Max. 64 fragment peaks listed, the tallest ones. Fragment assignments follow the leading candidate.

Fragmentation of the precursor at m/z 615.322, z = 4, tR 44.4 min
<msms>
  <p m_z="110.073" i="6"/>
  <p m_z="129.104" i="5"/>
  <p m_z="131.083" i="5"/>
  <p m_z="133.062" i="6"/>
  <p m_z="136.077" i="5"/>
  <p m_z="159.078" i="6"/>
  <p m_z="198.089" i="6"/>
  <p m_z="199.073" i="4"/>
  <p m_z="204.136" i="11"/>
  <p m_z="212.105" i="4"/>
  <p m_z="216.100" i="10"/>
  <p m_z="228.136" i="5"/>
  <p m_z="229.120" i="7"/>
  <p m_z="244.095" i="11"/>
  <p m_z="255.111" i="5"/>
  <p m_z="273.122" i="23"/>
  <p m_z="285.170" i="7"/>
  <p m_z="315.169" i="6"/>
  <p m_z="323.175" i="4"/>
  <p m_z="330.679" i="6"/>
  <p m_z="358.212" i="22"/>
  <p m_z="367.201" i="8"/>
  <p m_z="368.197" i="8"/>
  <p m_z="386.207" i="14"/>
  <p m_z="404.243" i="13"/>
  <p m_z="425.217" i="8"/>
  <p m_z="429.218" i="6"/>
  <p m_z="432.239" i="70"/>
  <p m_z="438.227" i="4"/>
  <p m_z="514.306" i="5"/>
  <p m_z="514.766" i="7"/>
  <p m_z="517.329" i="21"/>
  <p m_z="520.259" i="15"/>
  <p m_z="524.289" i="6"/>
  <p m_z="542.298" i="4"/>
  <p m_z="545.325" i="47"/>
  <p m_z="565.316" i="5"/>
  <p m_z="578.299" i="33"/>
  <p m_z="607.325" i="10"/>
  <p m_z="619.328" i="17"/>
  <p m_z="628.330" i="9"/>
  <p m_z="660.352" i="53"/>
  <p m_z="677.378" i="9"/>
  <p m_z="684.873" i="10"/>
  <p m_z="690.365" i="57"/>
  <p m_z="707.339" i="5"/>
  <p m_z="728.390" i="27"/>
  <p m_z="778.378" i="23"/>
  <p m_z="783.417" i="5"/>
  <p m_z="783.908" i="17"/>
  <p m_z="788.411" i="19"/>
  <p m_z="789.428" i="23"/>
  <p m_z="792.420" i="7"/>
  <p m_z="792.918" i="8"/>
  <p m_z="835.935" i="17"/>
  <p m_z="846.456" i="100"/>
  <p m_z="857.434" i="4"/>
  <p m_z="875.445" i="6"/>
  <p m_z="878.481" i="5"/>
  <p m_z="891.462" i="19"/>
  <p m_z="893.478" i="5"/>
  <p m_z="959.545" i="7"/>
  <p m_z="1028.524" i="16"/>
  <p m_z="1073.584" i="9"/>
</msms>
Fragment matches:
y2: 204.136
y3: 367.201
y5: 578.299
y6: 707.339
y7: 778.378
y8: 891.462
y9: 1028.524
y9++: 514.766
y11++: 628.330
y12++: 684.873
y13++: 728.390
y14++: 792.420
y15++: 835.935
b3: 285.170
b4: 432.239
b5: 545.325
b6: 660.352
b6++: 330.679
b7: 788.411
b8: 875.445
b8++: 438.227
y1-H2O: 129.104
y11-H2O++: 619.328
y14-H2O++: 783.417
y14-NH3++: 783.908
b8-H2O: 857.434
b8-H2O++: 429.218
a4: 404.243
a5: 517.329
int. QS-H2O: 198.089
int. PN: 212.105
int. QS: 216.100
int. LN: 228.136
int. ID: 229.120
int. DQ: 244.095
int. SLN: 315.169
immonium H: 110.073
immonium Y: 136.077
y14++ M+1: 792.918
Peptide call: RGAFIDQSQSLNIHIAEPNYGK (confident)
Modified residues: none
Chemical formula: C108H168N32O34
Theoretical neutral mass: 2457.2401 Da
Bond coverage: 16 of 21
Protein: Ribonucleoside-diphosphate reductase large subunit (RRM1, P23921)
Protein positions: 698-719
Organism: Homo sapiens
Observed mass: 2457.259 Da
Residues whose order the peaks leave open: R1-A3, N12-I13, P18-N19, G21-K22

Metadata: Biological source: Homo sapiens. Fragment ions were generated by HCD.